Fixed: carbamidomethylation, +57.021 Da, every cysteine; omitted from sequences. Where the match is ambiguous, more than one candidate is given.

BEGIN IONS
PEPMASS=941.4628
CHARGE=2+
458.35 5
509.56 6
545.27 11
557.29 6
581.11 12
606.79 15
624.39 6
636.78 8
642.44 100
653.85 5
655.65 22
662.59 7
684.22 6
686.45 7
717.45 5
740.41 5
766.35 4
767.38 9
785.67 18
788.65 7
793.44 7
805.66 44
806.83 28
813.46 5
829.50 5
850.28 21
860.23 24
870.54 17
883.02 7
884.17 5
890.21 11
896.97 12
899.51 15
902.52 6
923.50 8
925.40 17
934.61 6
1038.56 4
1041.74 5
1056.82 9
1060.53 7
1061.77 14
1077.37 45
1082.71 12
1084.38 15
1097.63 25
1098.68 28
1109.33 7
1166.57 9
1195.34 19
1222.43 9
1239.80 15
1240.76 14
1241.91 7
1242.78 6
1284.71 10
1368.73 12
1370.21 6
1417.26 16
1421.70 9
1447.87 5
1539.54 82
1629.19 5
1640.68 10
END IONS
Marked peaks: 545.27 -> y5, 642.44 -> y6, 805.66 -> y7, 934.61 -> y8, 1097.63 -> y9, 1368.73 -> y12, 686.45 -> b7, 785.67 -> b8, 1077.37 -> b10, 1539.54 -> b14, 624.39 -> y6-H2O, 767.38 -> b8-H2O, 1060.53 -> b10-NH3, 1421.70 -> b13-NH3, 806.83 -> y7 isotope
Likeliest peptide: ADTLIDGVYQ(deam)YPTTPAR
ID confidence: near certain, 99%
Other contenders: n/a
Modifications: deamidation on Q10
Elemental formula: C84H128N20O29
Theoretical neutral mass: 1880.9156 Da
Matched intensity: 45%
Cleavages seen: 8 of 16
Protein match: Glycoside hydrolase family 16 protein (M408DRAFT_114310, A0A0C2XKC0)
Protein positions: 212-228
Neutral mass: 1880.911 Da

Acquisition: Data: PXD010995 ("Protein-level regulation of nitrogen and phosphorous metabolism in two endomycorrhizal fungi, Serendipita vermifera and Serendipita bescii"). The biological material was derived from Serendipita vermifera MAFF 305830. Protease for the digest: trypsin. MS2 resolution: low (0.5 m/z tolerance).